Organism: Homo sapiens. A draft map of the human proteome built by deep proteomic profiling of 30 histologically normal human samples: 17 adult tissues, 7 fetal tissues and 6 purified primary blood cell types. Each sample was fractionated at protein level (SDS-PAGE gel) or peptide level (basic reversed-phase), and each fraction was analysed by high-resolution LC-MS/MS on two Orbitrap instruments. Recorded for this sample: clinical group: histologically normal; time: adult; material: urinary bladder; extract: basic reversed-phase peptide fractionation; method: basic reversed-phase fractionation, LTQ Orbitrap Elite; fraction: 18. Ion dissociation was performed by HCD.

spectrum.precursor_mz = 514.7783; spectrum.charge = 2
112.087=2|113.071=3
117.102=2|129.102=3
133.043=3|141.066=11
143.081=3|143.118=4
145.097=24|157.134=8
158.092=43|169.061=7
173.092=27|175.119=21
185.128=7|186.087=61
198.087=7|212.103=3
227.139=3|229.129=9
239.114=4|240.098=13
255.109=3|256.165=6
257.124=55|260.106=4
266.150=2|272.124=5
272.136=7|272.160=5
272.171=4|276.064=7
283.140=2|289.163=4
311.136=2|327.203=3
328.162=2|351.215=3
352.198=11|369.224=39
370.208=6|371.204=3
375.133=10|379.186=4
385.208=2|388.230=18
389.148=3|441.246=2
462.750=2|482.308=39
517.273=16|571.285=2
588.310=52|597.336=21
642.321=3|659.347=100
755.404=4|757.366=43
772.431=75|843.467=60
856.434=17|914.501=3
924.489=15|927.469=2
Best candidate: NAALAAEVNR
Assignment confidence: confident, 99%
Could also be: n/a
Share of listed intensity explained: 66%
Cleavages seen: 9 of 9
Species: Homo sapiens
Measured neutral mass: 1027.542 Da
Residues whose order the peaks leave open: none
Peak labels: 659.347 = y6; 772.431 = y7; 186.087 = b2; 843.467 = y8; 257.124 = b3; 588.310 = y5; 158.092 = a2; 175.119 = y1; 388.230 = y3; 517.273 = y4; 240.098 = b3-NH3; 352.198 = b4-H2O; 229.129 = a3; 157.134 = internal-AL-CO; 272.136 = y2-NH3; 185.128 = internal-AL; 169.061 = b2-NH3; 370.208 = b4; 256.165 = internal-AAL; 272.124 = internal-AAE; 239.114 = b3-H2O; 289.163 = y2; 755.404 = y7-NH3; 143.081 = internal-AA; 327.203 = internal-AALA; 642.321 = y6-NH3; 371.204 = y3-NH3; 914.501 = y9; 385.208 = internal-LAAE; 112.087 = imm. R-NH3; 571.285 = y5-NH3; 441.246 = b5